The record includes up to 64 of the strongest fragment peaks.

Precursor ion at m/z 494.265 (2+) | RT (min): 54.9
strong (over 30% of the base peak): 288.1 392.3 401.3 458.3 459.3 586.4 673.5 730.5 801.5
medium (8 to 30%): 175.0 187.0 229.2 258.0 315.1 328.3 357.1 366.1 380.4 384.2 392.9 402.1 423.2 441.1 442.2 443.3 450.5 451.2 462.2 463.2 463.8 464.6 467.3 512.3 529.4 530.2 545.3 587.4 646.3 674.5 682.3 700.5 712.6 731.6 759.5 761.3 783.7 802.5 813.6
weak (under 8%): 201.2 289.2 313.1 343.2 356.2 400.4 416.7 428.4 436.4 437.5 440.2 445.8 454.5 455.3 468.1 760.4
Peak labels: 288.1 y(2) +IR, 401.3 y(3) +I, 458.3 y(4) +G, 529.4 y(5) +A, 586.4 y(6) +G, 673.5 y(7) +S, 730.5 y(8) +G, 801.5 y(9) +A, 187.0 b(2) +AD, 315.1 b(4) +AG, 440.2 y(4)-H2O, 384.2 b(5)-H2O, 441.1 b(6)-H2O, 512.3 b(7)-H2O, 682.3 b(9)-H2O, 587.4 y(6) M+1, 674.5 y(7) M+1, 731.6 y(8) M+1, 802.5 y(9) M+1
Proposed peptides:
* ADAGSGAGIIR	99%
Modified residues: none | Theoretical neutral mass: 986.5145 Da | Intensity explained: 50% | Order not fixed by the main ion series: A1-D2, I10-R11

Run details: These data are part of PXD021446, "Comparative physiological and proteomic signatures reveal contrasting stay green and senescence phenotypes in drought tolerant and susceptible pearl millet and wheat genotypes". Species listed for the study: Triticum aestivum and [Pennisetum] glaucum subsp. monodii. Experimental condition: extract: total protein, SDS-PAGE pre-fractionated, in-gel tryptic digest. The enzyme used for digestion was trypsin. Run on LTQ Orbitrap Elite, fragmented with CID. Fragment masses are of low resolution, good to about 0.5 m/z.